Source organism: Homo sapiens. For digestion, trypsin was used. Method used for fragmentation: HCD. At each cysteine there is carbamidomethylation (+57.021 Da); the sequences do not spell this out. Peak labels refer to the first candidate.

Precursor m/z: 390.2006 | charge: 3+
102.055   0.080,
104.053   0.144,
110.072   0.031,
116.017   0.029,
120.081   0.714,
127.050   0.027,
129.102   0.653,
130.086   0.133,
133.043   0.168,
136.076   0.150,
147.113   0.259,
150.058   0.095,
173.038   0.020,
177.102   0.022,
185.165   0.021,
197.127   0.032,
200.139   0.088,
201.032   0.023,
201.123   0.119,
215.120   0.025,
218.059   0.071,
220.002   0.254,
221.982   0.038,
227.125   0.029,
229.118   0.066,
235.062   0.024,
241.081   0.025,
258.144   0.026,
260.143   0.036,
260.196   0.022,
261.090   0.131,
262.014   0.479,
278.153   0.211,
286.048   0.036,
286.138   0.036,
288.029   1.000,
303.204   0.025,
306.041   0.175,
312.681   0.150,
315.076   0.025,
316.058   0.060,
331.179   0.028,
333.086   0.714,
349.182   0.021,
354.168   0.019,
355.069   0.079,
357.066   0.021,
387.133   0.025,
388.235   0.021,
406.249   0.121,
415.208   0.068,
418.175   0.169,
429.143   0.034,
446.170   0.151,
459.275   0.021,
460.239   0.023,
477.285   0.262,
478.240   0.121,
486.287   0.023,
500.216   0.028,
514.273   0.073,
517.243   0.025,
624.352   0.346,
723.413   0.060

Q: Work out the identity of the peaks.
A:
  104.053 immonium M
  120.081 immonium F
  129.102 y1-H2O+
  130.086 y1-NH3+
  133.043 a1+
  147.113 y1+
  200.139 int. AK
  201.123 int. DL-CO
  218.059 b2+
  229.118 int. DL
  260.143 y2-H2O+
  278.153 y2+
  286.138 int. GDL
  312.681 y5++
  315.076 b3-H2O+
  331.179 int. AKM
  333.086 b3+
  388.235 y3-H2O+
  406.249 y3+
  418.175 a4+
  446.170 b4+
  459.275 y4-H2O+
  477.285 y4+
  624.352 y5+

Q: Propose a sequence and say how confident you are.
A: CGDLVFAKMK [high]

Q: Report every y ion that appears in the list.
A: y1, y2, y3, y4 and y5.

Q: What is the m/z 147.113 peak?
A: m/z 147.113 is labelled y1+, which refers to the last residue (K), charge 1+.

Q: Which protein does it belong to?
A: Hepatoma-derived growth factor (HDGF, P51858), residues 12 to 21.

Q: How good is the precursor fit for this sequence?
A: Since the calculated m/z is 390.2000, the error works out to +1.7 ppm.